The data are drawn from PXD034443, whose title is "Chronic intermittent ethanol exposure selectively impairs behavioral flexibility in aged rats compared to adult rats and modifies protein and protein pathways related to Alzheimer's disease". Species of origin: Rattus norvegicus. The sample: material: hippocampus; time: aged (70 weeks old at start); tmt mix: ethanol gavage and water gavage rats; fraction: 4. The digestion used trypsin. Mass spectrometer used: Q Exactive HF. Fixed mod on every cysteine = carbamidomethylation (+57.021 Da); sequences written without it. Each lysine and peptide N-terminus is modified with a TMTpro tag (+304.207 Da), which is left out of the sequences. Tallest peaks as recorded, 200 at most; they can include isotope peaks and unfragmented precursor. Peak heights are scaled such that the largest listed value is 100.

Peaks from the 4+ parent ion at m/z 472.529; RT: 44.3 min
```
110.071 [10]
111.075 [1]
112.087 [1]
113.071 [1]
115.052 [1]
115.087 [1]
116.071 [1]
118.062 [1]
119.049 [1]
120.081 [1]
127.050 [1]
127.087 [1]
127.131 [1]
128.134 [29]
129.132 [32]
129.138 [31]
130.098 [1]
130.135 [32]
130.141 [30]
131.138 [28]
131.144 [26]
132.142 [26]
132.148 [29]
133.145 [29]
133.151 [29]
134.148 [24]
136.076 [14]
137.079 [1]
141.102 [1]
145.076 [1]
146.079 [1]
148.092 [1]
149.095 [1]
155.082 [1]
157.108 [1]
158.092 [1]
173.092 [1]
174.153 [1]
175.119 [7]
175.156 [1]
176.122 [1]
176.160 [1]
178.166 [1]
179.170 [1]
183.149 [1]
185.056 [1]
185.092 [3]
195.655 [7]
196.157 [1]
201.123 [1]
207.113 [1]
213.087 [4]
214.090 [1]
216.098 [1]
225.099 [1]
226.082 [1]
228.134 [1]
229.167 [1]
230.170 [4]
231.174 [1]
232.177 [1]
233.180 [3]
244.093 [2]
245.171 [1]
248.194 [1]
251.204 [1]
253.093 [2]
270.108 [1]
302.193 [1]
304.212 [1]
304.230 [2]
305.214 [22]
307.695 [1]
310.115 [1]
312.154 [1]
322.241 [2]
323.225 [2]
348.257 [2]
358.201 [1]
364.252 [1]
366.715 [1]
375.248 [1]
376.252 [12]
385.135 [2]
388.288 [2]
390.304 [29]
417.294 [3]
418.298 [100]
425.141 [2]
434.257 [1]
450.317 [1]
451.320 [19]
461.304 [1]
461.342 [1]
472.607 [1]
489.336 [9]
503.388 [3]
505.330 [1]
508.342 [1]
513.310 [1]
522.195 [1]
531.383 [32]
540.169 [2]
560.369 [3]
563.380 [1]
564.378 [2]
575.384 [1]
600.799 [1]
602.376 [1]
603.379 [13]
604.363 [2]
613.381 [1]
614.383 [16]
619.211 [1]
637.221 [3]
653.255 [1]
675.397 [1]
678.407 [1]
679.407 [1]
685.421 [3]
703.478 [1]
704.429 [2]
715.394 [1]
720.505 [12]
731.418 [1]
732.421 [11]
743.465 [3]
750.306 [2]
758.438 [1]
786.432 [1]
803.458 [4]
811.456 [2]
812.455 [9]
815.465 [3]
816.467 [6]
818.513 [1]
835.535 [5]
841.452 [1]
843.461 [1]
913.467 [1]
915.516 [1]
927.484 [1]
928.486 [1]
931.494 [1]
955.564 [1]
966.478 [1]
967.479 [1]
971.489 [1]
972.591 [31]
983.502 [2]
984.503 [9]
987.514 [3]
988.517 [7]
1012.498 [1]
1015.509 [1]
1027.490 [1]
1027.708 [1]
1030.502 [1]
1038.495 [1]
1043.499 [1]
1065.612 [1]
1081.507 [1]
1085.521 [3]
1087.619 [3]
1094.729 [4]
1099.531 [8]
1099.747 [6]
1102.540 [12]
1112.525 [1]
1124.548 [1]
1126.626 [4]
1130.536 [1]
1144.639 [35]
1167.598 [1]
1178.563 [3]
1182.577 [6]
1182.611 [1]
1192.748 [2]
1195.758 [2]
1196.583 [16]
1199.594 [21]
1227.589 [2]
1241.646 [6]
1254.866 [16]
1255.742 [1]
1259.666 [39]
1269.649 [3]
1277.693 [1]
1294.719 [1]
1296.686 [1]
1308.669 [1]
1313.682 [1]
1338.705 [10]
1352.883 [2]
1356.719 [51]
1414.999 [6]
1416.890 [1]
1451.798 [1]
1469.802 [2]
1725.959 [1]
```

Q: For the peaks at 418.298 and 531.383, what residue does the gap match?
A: Observed 113.085, residue mass 113.084, matched to leucine or isoleucine (L/I).

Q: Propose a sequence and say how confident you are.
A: ILPDGDHDLKR
Probability: 99%

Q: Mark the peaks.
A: 110.07 [immonium H], 111.08 [immonium H 13C], 112.09 [immonium R-NH3], 127.13 [tag reporter], 128.13 [tag reporter], 129.13 [tag reporter], 129.14 [tag reporter], 130.14 [tag reporter], 130.14 [tag reporter], 131.14 [tag reporter], 131.14 [tag reporter], 132.14 [tag reporter], 132.15 [tag reporter], 133.15 [tag reporter], 133.15 [tag reporter], 134.15 [tag reporter], 157.11 [y1-H2O], 158.09 [y1-NH3], 175.12 [y1], 176.12 [y1 13C], 185.09 [internal PD-CO], 213.09 [internal PD], 214.09 [internal PD 13C], 225.10 [internal DH-CO], 253.09 [internal DH], 270.11 [internal PDG], 304.21 [y2^2], 305.21 [tag ion], 310.12 [internal GDH], 385.14 [internal PDGD], 390.30 [a1], 418.30 [b1], 425.14 [internal DGDH], 503.39 [a2], 522.20 [internal PDGDH], 531.38 [b2], 637.22 [internal PDGDHD], 703.48 [y3-NH3], 720.51 [y3], 743.47 [b4], 818.51 [y4-NH3], 835.54 [y4], 915.52 [b6], 955.56 [y5-NH3], 972.59 [y5], 1087.62 [y6], 1126.63 [y7-H2O], 1144.64 [y7], 1167.60 [b8], 1241.65 [y8-H2O], 1259.67 [y8], 1338.71 [y9-H2O], 1356.72 [y9], 1451.80 [y10-H2O], 1469.80 [y10]

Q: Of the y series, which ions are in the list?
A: y1, y2, y3, y4, y5, y6, y7, y8, y9 and y10.

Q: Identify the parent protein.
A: Fructose-bisphosphate aldolase C (Aldoc, P09117), residues 191 to 201 (other genes whose proteins hold it: 2).

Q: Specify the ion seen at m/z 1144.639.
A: m/z 1144.639 represents y7, namely the last 7 residues (GDHDLKR), charge 1+.